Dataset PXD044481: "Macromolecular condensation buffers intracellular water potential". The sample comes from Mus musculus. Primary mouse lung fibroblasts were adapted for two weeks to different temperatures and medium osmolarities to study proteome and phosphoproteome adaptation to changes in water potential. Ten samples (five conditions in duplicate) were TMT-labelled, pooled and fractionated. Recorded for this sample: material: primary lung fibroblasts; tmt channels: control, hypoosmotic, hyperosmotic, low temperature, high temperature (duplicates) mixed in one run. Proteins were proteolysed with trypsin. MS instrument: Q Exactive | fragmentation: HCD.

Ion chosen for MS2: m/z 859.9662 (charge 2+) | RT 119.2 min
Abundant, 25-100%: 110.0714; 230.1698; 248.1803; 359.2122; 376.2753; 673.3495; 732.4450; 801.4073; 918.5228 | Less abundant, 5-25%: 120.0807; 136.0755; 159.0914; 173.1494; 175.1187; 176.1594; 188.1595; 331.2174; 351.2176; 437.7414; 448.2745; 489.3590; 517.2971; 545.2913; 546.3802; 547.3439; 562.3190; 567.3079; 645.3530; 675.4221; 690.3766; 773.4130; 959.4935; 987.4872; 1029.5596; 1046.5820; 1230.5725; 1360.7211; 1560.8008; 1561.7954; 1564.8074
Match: (+229.16)-EWQQWGGELK(+229.16)
Confidence: 0.99
Not ruled out: -
PTMs: a TMT 6/10/11-plex tag on the N-terminus and a TMT 6/10/11-plex tag on K10
Theoretical neutral mass: 1717.9194 Da
Precursor error: -0.9 ppm
Matched intensity: 68%
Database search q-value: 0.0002
Protein: Nesprin-2 (Syne2, Q6ZWQ0)
Residues the ladder does not order: G7-E8
Peaks accounted for: 230.1698 is intact tag; 359.2122 is b1; 376.2753 is y1; 801.4073 is b4; 732.4450 is y5; 673.3495 is b3; 918.5228 is y6; 331.2174 is a1; 545.2913 is b2; 489.3590 is y2; 159.0914 is immonium W; 773.4130 is a4; 517.2971 is a2; 1230.5725 is b8; 1046.5820 is y7; 645.3530 is a3; 675.4221 is y4; 1360.7211 is y9; 987.4872 is b5; 959.4935 is a5; 1029.5596 is y7-NH3